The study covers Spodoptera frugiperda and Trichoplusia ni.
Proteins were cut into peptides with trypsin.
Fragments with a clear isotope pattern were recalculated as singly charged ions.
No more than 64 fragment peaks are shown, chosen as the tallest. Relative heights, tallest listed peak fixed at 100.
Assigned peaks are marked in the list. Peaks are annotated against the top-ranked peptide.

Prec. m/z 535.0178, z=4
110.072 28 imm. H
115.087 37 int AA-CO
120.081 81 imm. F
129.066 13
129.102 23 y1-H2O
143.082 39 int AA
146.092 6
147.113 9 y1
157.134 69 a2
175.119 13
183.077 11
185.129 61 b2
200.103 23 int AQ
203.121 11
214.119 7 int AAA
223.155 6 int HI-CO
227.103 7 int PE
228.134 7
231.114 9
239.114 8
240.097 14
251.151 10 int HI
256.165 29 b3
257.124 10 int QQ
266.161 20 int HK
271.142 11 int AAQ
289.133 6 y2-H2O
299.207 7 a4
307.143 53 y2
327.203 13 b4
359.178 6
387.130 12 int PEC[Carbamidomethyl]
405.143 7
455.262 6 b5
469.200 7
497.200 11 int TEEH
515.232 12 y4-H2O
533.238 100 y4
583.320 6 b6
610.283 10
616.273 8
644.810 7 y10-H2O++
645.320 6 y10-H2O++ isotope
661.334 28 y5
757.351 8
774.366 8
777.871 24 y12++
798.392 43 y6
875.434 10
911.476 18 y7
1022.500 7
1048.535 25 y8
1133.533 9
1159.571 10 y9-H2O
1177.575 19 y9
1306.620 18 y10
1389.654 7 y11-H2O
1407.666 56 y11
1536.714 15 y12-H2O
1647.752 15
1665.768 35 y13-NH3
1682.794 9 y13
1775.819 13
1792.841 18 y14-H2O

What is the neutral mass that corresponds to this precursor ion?
That works out to 2136.042 Da: (m/z − 1.00728) × 4.

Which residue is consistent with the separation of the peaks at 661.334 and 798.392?
A difference of 137.058 is observed; it matches histidine (H), residue mass 137.059.

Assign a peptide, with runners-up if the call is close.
{"LAAAQQFTEEHIHKPEC[Carbamidomethyl]K": "99%"}

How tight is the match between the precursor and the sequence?
We calculate m/z 535.0178, so the error is -0.1 ppm.

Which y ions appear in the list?
y1, y2, y4, y5, y6, y7, y8, y9, y10, y11, y12 and y13.

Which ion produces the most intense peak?
m/z 533.238 corresponds to y4, i.e. the last 4 residues (PECK), charge 1+.

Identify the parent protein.
Adenosine kinase (LOC118271573, A0A9R0D7Q2, Spodoptera frugiperda), residues 148 to 165; number of other genes with the same peptide: 1.